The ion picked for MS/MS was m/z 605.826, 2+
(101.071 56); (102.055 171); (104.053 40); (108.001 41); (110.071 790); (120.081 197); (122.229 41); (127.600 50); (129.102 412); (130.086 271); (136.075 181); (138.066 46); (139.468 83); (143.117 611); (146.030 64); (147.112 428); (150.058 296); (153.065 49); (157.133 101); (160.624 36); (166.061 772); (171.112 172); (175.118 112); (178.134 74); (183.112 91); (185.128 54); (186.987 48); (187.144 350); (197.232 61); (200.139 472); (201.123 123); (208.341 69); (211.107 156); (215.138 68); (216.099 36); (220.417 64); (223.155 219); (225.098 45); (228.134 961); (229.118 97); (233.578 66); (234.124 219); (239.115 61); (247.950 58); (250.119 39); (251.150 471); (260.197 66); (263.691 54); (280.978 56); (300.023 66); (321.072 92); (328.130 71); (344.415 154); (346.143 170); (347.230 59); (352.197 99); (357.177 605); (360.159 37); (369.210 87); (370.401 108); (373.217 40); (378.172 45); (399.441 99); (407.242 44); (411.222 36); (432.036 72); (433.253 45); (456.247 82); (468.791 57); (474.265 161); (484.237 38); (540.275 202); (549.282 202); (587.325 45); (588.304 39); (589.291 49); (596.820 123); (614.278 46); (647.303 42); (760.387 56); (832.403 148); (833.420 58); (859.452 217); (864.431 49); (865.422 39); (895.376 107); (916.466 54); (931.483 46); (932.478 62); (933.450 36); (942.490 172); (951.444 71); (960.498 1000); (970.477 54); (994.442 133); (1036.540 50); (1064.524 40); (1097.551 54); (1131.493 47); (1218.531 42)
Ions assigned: 960.50 y8, 110.07 immonium H, 251.15 b2, 147.11 y1, 129.10 y1-H2O, 130.09 y1-NH3, 223.16 a2, 859.45 y7, 549.28 y9(2+), 540.28 y9-H2O(2+), 136.08 immonium Y, 942.49 y8-H2O, 596.82 prec-H2O(2+), 352.20 b3, 951.44 b8, 260.20 y2, 347.23 y3, 760.39 y6, 1097.55 y9, 1036.54 a9, 864.43 b7, 433.25 b4-H2O, 647.30 y5, 1064.52 b9, 484.24 y4, 933.45 b8-H2O
Candidate: IHTVIYDSLK with a sodium ion in place of a proton (+21.982 Da) (unlocalised)
Match probability: 0.90

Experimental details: Recorded for this sample: material: cell-free expression reaction (PURE system); time: 16 h at 37 °C; extract: tryptic digest. Proteolysis: trypsin. Measurements were performed with Q Exactive as the instrument.